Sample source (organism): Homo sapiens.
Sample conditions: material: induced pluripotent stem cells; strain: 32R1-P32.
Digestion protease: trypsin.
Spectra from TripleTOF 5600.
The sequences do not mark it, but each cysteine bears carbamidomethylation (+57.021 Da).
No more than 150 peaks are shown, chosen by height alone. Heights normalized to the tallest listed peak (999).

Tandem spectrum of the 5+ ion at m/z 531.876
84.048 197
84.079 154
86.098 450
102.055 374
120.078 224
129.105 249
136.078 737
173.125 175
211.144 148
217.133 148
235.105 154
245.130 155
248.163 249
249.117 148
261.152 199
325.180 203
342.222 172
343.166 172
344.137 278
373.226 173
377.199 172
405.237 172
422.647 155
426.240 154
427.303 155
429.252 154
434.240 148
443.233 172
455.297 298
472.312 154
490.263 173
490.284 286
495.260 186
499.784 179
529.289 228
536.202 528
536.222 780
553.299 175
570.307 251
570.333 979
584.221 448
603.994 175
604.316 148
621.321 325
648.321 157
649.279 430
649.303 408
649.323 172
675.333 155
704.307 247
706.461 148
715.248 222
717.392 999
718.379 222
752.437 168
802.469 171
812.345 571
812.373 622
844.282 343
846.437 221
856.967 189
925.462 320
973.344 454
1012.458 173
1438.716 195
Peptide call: KVNIDFEPFKPINTSLYLCDNK (prob. 0.90)
Modifications: only the fixed ones | Molecular formula: C121H187N29O36S | Calculated monoisotopic mass: 2654.3414 Da | Explained intensity: 43% | Backbone bonds with an ion: 11 of 21 | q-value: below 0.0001 | From protein: Eukaryotic peptide chain release factor subunit 1 (ETF1, P62495) | Species: Homo sapiens | Precursor neutral mass: 2654.344 Da | Residues whose order the peaks leave open: K1-N3, P8-T14, C19-D20, N21-K22
What each peak is: y2 +NK at 261.152; y4 +CD at 536.222; y5 +L at 649.303; y6 +Y at 812.373; y7 +L at 925.462; y8 +S at 1012.458; b3 +KVN at 342.222; b4 +I at 455.297; b5 +D at 570.333; b6 +F at 717.392; b7 +E at 846.437; b2-NH3 at 211.144; b5-NH3 at 553.299; b15-H2O++ at 856.967; a4 at 427.303; internal PFK at 373.226; internal PINT at 426.240; imm L/I at 86.098; imm E at 102.055; imm Y at 136.078